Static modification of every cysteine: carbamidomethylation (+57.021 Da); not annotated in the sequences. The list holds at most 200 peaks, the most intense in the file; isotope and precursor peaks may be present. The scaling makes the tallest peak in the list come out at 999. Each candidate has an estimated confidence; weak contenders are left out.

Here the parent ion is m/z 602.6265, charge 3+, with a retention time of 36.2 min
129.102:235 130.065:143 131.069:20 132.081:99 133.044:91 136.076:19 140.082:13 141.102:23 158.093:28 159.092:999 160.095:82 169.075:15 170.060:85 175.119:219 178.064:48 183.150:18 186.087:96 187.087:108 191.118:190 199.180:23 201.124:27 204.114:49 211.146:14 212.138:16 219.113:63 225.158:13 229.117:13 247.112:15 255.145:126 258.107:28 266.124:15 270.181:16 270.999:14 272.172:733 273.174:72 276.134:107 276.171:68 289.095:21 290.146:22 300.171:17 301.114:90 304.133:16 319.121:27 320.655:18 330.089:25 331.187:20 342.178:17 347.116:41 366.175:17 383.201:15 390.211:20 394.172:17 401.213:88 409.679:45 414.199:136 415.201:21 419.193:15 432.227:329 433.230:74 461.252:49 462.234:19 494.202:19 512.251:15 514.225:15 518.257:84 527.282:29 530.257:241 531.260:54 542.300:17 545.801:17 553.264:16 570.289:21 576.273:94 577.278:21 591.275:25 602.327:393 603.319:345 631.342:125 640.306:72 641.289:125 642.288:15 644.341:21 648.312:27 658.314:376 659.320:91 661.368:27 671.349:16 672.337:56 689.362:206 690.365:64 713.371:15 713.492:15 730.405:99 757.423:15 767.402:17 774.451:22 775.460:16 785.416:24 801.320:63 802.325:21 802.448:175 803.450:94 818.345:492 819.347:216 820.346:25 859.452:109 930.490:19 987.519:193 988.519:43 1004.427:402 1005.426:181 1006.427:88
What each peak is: 133.044 -> C(cam) immonium | 158.093 -> y1-NH3 | 159.092 -> W immonium | 160.095 -> W immonium M+1 | 175.119 -> y1 | 186.087 -> internal NA | 201.124 -> internal DL-CO | 229.117 -> internal DL | 255.145 -> y2-NH3 | 258.107 -> internal QE | 272.172 -> y2 | 273.174 -> y2 M+1 | 276.171 -> b2 | 289.095 -> internal CQ | 300.171 -> internal IW | 301.114 -> internal NAD | 319.121 -> internal WC-CO | 320.655 -> y5-H2O 2+ | 347.116 -> internal WC | 383.201 -> y3-H2O | 390.211 -> b3 | 401.213 -> y3 | 409.679 -> y6 2+ | 414.199 -> internal NADL | 415.201 -> internal NADL M+1 | 461.252 -> b4 | 494.202 -> y7-NH3 2+ | 512.251 -> y4-H2O | 530.257 -> y4 | 531.260 -> y4 M+1 | 576.273 -> b5 | 577.278 -> b5 M+1 | 640.306 -> y5-H2O | 641.289 -> y5-NH3 | 642.288 -> y5-NH3 M+1 | 658.314 -> y5 | 659.320 -> y5 M+1 | 661.368 -> a6 | 671.349 -> b6-H2O | 672.337 -> b6-NH3 | 689.362 -> b6 | 690.365 -> b6 M+1 | 774.451 -> a7 | 775.460 -> a7 M+1 | 785.416 -> b7-NH3 | 801.320 -> y6-NH3 | 802.325 -> y6-NH3 M+1 | 802.448 -> b7 | 803.450 -> b7 M+1 | 818.345 -> y6 | 819.347 -> y6 M+1 | 820.346 -> y6 M+2 | 1004.427 -> y7 | 1005.426 -> y7 M+1 | 1006.427 -> y7 M+2
ID: FKNADLIWCQEEPR
Reliability: firm
Other possibilities: none close
PTMs: only the fixed ones; Formula: C80H120N22O24S; Monoisotopic mass: 1804.8567 Da; Error: +0.6 ppm; Explained intensity: 64%; Cleavages seen: 12 of 13; Protein: 2-oxoglutarate dehydrogenase E1 component (sucA, A0A0H3C4B5); Precursor neutral mass: 1804.858 Da; Order taken from the database: F1-K2

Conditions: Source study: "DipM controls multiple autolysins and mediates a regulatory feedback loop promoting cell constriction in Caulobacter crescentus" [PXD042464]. The biological material was derived from Caulobacter vibrioides. The study maps protein interaction partners of the cell-division regulator DipM and its autolysin targets in Caulobacter crescentus by crosslinking co-immunoprecipitation and mass spectrometry. These runs belong to the SdpA-FLAG bait experiment, in which the FLAG-tagged lytic transglycosylase SdpA is compared with an untagged SdpA control strain. The peptides come from proteins digested with trypsin. The measurements used Q Exactive Plus as the mass spectrometer and HCD for fragmentation.